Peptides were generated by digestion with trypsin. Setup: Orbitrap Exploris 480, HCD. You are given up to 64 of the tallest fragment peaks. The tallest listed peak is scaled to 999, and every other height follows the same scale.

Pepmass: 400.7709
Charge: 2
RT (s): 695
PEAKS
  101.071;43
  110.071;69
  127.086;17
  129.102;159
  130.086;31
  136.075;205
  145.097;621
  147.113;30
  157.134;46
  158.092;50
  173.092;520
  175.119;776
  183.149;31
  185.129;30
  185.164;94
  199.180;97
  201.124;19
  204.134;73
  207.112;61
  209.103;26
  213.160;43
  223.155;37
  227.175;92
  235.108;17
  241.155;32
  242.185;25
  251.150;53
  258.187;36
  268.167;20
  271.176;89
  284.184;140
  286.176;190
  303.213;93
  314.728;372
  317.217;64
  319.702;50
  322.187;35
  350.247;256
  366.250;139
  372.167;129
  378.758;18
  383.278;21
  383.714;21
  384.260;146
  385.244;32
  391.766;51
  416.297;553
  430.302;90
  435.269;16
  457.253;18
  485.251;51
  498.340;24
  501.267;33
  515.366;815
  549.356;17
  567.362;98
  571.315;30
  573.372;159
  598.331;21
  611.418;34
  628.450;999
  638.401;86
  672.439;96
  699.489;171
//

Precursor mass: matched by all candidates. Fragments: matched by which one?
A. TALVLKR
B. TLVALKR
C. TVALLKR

Answer: A, TALVLKR.

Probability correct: 99%
Explained peaks: {"628.450": "y5", "515.366": "y4", "175.119": "y1", "145.097": "a2", "416.297": "y3", "173.092": "b2", "314.728": "y5++", "350.247": "y6++", "286.176": "b3", "699.489": "y6", "185.164": "internal LV-CO", "303.213": "y2", "391.766": "prec-H2O++", "158.092": "y1-NH3", "157.134": "internal AL-CO", "213.160": "internal LV", "258.187": "y4++", "611.418": "y5-NH3", "385.244": "b4", "185.129": "internal AL", "242.185": "internal LK", "498.340": "y4-NH3", "268.167": "b3-H2O"}
Looks chimeric with: YAHLIGK [z=2] - y1 147.113, y2 204.134, b2 235.108, y3 317.217, b3 372.167, y4 430.302, b4 485.251, y5 567.362, b5 598.331, y6 638.401